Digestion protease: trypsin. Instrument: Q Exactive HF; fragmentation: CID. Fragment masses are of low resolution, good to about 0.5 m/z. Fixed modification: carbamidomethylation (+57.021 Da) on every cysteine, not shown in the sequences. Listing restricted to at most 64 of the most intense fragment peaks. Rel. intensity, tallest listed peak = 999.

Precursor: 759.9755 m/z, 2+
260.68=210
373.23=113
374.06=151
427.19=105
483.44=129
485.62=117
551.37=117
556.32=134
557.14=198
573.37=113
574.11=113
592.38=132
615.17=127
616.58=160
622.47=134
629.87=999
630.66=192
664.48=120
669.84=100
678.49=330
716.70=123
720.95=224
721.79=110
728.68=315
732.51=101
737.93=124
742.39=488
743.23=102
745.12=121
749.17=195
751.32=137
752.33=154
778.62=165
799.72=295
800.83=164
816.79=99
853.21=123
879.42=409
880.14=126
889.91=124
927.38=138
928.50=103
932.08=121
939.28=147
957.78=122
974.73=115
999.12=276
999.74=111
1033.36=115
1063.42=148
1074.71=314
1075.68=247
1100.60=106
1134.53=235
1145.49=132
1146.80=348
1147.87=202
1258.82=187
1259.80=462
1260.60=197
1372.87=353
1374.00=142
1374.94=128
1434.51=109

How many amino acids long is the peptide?
A total of 13 residues.

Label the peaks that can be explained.
373.23 y3
728.68 y6
799.72 y7
1074.71 y9
1258.82 y11
592.38 b5
1146.80 b10
1259.80 b11
1372.87 b12
483.44 y4-H2O
751.32 precursor-H2O²⁺
800.83 y7 iso1
1075.68 y9 iso1
1147.87 b10 iso1
1260.60 b11 iso1
1374.00 b12 iso1

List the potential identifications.
FLLAFQAVKQLLK (secure)

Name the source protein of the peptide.
N-terminal acetyltransferase A complex auxiliary subunit NAA15 (NAA15, Q8VZM1), residues 684 to 696 (not unique: other genes encoding it, 2).

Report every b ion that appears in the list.
b5, b10, b11 and b12.